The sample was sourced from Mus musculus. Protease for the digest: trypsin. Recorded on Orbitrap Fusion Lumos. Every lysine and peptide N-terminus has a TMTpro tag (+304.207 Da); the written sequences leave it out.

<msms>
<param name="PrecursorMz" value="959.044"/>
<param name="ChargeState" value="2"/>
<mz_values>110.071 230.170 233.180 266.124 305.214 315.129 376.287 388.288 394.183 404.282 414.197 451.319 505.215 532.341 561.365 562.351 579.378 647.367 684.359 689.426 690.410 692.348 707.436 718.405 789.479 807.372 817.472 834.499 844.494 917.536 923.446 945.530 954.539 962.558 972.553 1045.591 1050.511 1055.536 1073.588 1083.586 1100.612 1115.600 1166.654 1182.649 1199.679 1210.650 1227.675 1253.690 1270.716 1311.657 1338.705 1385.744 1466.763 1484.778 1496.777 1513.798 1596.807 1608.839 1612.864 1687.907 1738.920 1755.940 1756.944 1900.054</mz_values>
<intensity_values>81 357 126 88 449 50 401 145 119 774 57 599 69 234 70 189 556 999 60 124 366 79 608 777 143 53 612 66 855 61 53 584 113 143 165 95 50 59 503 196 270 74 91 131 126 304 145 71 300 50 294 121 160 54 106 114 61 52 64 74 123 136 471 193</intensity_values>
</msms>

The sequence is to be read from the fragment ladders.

With a charge of 2+, the precursor at m/z 959.044 amounts to 1916.073 Da as a neutral molecule.

Stepping through the y ions from the C-terminus, beginning from water plus a proton (19.018):
y1 451.319: +432.301 = K(+304.21)
y2 579.378: +128.059 = Q
y3 707.436: +128.058 = Q
y4 844.494: +137.058 = H
y5 972.553: +128.059 = Q
y6 1100.612: +128.059 = Q
y7 1199.679: +99.067 = V
y8 1270.716: +71.037 = A
y9 1385.744: +115.028 = D
y10 1513.798: +128.054 = Q
End of the y ladder to MH+: 403.28 = V with the terminal +304.21

b series, N-terminal residue first, counted from a proton (1.007):
b1 404.282: +403.275 = V with the terminal +304.21
b2 532.341: +128.059 = Q
b3 647.367: +115.026 = D
b4 718.405: +71.038 = A
b5 817.472: +99.067 = V
b6 945.530: +128.058 = Q
b7 1073.588: +128.058 = Q
b8 1210.650: +137.062 = H
b9 1338.705: +128.055 = Q
b10 1466.763: +128.058 = Q
What remains between the final b ion and the whole peptide (MH+, less water)? 432.31 = K(+304.21)

Matched to VQDAVQQHQQK, 1916.073 Da calc.

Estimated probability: 99%
Assignments: 110.071: immonium H, 266.124: internal QH, 305.214: tag ion, 315.129: internal QDA, 376.287: a1, 394.183: internal QQH, 404.282: b1, 414.197: internal QDAV, 451.319: y1, 532.341: b2, 561.365: y2-H2O, 562.351: y2-NH3, 579.378: y2, 647.367: b3, 689.426: y3-H2O, 690.410: y3-NH3, 707.436: y3, 718.405: b4, 789.479: a5, 817.472: b5, 844.494: y4, 917.536: a6, 945.530: b6, 972.553: y5, 1045.591: a7, 1073.588: b7, 1083.586: y6-NH3, 1100.612: y6, 1182.649: y7-NH3, 1199.679: y7, 1210.650: b8, 1253.690: y8-NH3, 1270.716: y8, 1338.705: b9, 1385.744: y9, 1466.763: b10, 1496.777: y10-NH3, 1513.798: y10